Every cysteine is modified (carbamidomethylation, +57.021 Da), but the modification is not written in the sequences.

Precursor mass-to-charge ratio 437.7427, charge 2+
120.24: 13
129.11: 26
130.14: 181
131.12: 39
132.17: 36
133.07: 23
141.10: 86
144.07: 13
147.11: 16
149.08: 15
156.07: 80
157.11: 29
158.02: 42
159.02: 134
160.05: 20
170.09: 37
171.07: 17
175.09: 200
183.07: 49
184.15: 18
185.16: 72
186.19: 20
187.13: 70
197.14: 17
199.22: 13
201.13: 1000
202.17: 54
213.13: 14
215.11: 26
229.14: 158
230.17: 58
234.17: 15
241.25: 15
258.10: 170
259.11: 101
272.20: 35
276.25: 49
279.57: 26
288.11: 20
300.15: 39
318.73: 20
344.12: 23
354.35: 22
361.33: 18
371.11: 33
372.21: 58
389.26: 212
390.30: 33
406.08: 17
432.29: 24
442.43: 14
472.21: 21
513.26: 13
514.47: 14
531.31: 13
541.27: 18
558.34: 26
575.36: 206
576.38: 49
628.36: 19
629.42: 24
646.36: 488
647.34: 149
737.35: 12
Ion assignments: y1 = 175.09; y2 = 276.25; y3 = 389.26; y4 = 575.36; y5 = 646.36; b2 = 229.14; b3 = 300.15; y1-NH3 = 158.02; y2-H2O = 258.10; y3-NH3 = 372.21; y4-NH3 = 558.34; y5-NH3 = 629.42; a2 = 201.13; a3 = 272.20; Imm-W = 159.02; y3 isotope = 390.30; y4 isotope = 576.38; y5 isotope = 647.34
Match: DIAWLTR
Reliability: 99%
Other candidates: none
Molecular formula: C40H63N11O11
Precursor mass error: -0.0 ppm
Matched intensity: 67%
Cleavages seen: 5 of 6
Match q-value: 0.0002
From protein: Glycogen debranching enzyme GlgX (glgX, A0QX62)
Taxon: Mycolicibacterium smegmatis
Neutral mass: 873.471 Da
Residues the ladder does not order: D1-I2

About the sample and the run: The sample comes from Mycolicibacterium smegmatis. Experimental condition: material: whole cells; medium: Middlebrook 7H9; time: mid-exponential phase (OD600 0.8); genotype: wild type. Enzyme used for proteolysis: trypsin. The instrument used was Orbitrap Fusion. Fragment m/z values are accurate only to about 0.5.